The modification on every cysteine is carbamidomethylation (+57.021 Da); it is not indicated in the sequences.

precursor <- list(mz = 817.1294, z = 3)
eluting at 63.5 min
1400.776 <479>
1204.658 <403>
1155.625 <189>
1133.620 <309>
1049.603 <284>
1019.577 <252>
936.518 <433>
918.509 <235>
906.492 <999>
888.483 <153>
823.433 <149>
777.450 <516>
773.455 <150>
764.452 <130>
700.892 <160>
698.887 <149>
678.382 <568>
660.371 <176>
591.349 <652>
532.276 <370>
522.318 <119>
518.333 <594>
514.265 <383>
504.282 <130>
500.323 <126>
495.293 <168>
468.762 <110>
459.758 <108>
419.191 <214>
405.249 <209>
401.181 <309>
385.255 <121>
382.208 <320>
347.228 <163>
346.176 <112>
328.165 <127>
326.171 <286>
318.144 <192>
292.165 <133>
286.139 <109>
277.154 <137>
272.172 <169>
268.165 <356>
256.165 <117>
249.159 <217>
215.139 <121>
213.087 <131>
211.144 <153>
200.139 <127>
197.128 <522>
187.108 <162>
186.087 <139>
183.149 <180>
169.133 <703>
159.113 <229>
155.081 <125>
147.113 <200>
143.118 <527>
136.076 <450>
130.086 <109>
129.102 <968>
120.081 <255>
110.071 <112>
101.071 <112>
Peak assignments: {"y1 +K": 147.11, "y3 +TV": 347.23, "y5 +PF": 591.35, "y6 +S": 678.38, "y7 +V": 777.45, "y8 +E": 906.49, "y9 +I": 1019.58, "y10 +N": 1133.62, "y11 +A": 1204.66, "y13 +PV": 1400.78, "y13(2+)": 700.89, "b2 +IY": 277.15, "b3 +K": 405.25, "b4 +I": 518.33, "b8": 936.52, "b8(2+)": 468.76, "b9 +I": 1049.60, "y1-H2O": 129.10, "y1-NH3": 130.09, "y6-H2O": 660.37, "y8-H2O": 888.48, "b4-H2O": 500.32, "b8-H2O": 918.51, "b8-H2O(2+)": 459.76, "a2": 249.16, "internal PG": 155.08, "internal VS-CO": 159.11, "internal PV-CO": 169.13, "internal IP-CO": 183.15, "internal AN": 186.09, "internal VS": 187.11, "internal PV": 197.13, "internal IP": 211.14, "internal TI": 215.14, "internal IPG": 268.17, "internal YK": 292.17, "internal PGY": 318.14, "internal PFT-H2O": 328.17, "internal PFT": 346.18, "internal PVAN": 382.21, "internal PGYT": 419.19, "internal PVANI": 495.29, "internal PGYTI": 532.28, "imm F": 120.08, "imm Y": 136.08}
Hits:
1. IYKIPGYTIPVANIEVSPFTVK - near certain, 98%
Mods: none
Molecular formula: C118H185N25O31
Precursor mass error: -0.2 ppm

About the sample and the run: Cleavage enzyme: trypsin. The spectra were recorded on Q Exactive HF-X.